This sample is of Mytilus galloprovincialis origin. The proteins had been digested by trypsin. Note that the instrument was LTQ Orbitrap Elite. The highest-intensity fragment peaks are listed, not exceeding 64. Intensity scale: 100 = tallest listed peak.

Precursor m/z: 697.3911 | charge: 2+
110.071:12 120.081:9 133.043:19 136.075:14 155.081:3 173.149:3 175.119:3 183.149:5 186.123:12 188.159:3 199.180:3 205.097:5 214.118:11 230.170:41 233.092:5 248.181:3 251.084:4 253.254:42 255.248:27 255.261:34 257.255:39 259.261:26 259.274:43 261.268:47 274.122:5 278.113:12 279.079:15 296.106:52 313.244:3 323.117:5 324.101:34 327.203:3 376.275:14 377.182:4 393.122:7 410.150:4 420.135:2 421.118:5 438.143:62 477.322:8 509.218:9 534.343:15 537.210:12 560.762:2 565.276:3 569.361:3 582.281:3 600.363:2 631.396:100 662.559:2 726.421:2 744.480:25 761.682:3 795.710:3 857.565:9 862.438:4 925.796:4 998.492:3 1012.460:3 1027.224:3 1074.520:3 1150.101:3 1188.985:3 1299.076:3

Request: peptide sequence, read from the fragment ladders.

The precursor is at m/z 697.3911, its charge is 2+, and its neutral mass is 1392.768 Da.

The y ladder begins at 19.018 (water plus a proton) and is read from the C-terminus:
y1 376.275: +357.257 = K(+229.16)
y2 477.322: +101.047 = T
y3 534.343: +57.021 = G
y4 631.396: +97.053 = P
y5 744.480: +113.084 = L/I
y6 857.565: +113.085 = L/I
Whole peptide (MH+) minus the last y ion: 536.21 = residues left unassigned

Take a proton (1.007) as the start and read the b series from the N-terminus:
b2 324.101: +323.094 = possibly C(+57.02) + Y (order not shown)
b3 438.143: +114.042 = N
b4 537.210: +99.067 = V

These singly charged ions give only part of the sequence: <gap 323.094>NVLLPGTK[TMT6plex]. L is written for L/I.

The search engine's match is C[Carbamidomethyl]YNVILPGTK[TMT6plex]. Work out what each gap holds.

The gap of 323.094 is C[Carbamidomethyl]Y, calculated 323.094.
Total: 1392.764 Da calculated, 1392.768 Da from the precursor.

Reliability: near certain, 99%
Interpreted peaks: {"a(1)": 133.043, "imm. Y": 136.075, "internal PG": 155.081, "internal NV-CO": 186.123, "internal NV": 214.118, "tag ion": 230.170, "internal YN": 278.113, "a(2)": 296.106, "b(2)": 324.101, "internal NVI": 327.203, "y(1)": 376.275, "internal YNV": 377.182, "a(3)": 410.150, "b(3)-H2O": 420.135, "b(3)-NH3": 421.118, "b(3)": 438.143, "y(2)": 477.322, "a(4)": 509.218, "y(3)": 534.343, "b(4)": 537.210, "y(4)": 631.396, "y(5)": 744.480, "y(6)": 857.565}